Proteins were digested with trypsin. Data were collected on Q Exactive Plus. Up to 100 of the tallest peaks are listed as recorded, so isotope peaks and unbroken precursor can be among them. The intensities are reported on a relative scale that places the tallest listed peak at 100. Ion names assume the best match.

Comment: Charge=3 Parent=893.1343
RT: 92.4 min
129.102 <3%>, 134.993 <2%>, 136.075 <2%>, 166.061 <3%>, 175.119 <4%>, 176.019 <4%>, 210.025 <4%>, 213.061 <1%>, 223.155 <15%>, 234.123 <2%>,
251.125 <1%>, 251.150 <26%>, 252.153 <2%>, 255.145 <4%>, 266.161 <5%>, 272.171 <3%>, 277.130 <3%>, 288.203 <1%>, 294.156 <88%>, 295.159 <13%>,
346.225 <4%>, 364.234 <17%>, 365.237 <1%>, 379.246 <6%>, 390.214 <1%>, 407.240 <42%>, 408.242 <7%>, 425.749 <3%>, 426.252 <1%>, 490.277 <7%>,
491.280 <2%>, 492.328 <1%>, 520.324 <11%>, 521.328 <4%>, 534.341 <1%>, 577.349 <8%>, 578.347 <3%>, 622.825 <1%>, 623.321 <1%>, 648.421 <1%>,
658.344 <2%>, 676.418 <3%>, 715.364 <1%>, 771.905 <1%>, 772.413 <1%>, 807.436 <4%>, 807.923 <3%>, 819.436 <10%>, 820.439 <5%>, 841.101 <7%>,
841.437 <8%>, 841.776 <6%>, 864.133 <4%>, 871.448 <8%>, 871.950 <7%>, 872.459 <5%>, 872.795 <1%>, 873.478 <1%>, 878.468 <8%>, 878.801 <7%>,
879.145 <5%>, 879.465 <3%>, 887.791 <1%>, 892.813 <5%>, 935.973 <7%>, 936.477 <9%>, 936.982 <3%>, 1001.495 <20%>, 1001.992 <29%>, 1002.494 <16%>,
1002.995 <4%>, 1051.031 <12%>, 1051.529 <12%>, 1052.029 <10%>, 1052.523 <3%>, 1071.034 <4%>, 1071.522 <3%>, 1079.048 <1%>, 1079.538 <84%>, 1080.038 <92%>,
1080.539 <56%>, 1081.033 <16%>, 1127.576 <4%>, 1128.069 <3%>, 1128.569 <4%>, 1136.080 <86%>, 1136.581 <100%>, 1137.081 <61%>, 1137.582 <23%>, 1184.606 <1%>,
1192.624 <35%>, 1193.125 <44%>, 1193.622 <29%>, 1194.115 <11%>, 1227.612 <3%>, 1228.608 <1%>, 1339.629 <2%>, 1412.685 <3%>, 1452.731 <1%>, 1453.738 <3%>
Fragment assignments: 129.102 = a1; 175.119 = y1; 223.155 = int. HI-CO; 251.150 = int. HI; 252.153 = int. HI M+1; 255.145 = y2-NH3; 266.161 = a2; 272.171 = y2; 294.156 = b2; 295.159 = b2 M+1; 364.234 = int. HIL; 365.237 = int. HIL M+1; 379.246 = a3; 407.240 = b3; 408.242 = b3 M+1; 490.277 = y4; 491.280 = y4 M+1; 492.328 = a4; 520.324 = b4; 521.328 = b4 M+1; 577.349 = b5; 578.347 = b5 M+1; 622.825 = y11^2; 623.321 = y11^2 M+1; 648.421 = a6; 658.344 = y12^2; 676.418 = b6; 715.364 = y13^2; 771.905 = y14^2; 772.413 = y14^2 M+1; 819.436 = y7; 820.439 = y7 M+1; 841.101 = y23^3; 841.437 = y23^3 M+1; 841.776 = y23^3 M+2; 871.448 = y16^2; 871.950 = y16^2 M+1; 872.459 = y16^2 M+2; 935.973 = y17^2; 936.477 = y17^2 M+1; 936.982 = y17^2 M+2; 1001.495 = y18^2; 1001.992 = y18^2 M+1; 1002.494 = y18^2 M+2; 1002.995 = y18^2 M+3; 1051.031 = y19^2; 1051.529 = y19^2 M+1; 1052.029 = y19^2 M+2; 1052.523 = y19^2 M+3; 1071.034 = y20-NH3^2; 1079.538 = y20^2; 1080.038 = y20^2 M+1; 1080.539 = y20^2 M+2; 1081.033 = y20^2 M+3; 1127.576 = y21-NH3^2; 1128.069 = y21-NH3^2 M+1; 1128.569 = y21-NH3^2 M+2; 1136.080 = y21^2; 1136.581 = y21^2 M+1; 1137.081 = y21^2 M+2; 1137.582 = y21^2 M+3; 1192.624 = y22^2; 1193.125 = y22^2 M+1; 1193.622 = y22^2 M+2; 1194.115 = y22^2 M+3; 1227.612 = y11-NH3; 1228.608 = y11-NH3 M+1; 1412.685 = y13-NH3
Putative peptide: [Carbamyl]-LHILGVMEQAINAPRGDISEFAPR - moderate